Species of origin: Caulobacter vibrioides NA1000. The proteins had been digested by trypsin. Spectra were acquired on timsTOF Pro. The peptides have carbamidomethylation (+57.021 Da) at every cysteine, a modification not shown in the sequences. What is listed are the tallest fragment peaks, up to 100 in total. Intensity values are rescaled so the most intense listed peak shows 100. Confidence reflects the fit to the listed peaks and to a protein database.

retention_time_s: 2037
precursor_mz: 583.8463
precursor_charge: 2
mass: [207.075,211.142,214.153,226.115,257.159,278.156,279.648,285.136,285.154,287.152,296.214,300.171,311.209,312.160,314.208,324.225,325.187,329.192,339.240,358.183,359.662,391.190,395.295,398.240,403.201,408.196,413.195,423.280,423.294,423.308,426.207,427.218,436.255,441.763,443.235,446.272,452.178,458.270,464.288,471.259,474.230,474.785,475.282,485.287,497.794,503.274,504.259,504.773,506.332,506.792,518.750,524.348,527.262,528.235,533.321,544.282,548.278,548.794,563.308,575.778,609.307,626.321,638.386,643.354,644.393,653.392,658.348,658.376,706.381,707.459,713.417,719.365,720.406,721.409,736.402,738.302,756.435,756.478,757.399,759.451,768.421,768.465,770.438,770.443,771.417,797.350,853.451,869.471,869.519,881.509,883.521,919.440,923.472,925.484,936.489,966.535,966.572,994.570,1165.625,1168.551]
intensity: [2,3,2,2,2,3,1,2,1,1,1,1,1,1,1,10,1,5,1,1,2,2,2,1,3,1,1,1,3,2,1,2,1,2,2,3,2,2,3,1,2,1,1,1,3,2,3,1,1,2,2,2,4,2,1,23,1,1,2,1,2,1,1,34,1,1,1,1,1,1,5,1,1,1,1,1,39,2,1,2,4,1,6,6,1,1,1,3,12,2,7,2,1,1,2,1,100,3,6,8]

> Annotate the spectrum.
329.192 → y3 +PGR
443.235 → y4 +N
544.282 → y5 +T
643.354 → y6 +V
756.435 → y7 +L
869.519 → y8 +L
966.572 → y9 +P
533.321 → y10²⁺ +V
524.348 → b5
426.207 → y4-NH3
527.262 → y5-NH3
626.321 → y6-NH3
474.785 → y9-H2O²⁺
475.282 → y9-NH3²⁺
506.332 → b5-H2O
211.142 → internal PL
314.208 → internal LVT
324.225 → internal PLL
423.294 → internal VPLL
638.386 → internal PLLVTN

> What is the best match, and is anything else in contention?
* TVPLLVTNPGR [0.99]

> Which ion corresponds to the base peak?
At m/z 966.572 the ion is y9, which denotes the last 9 residues (PLLVTNPGR), charge 1+.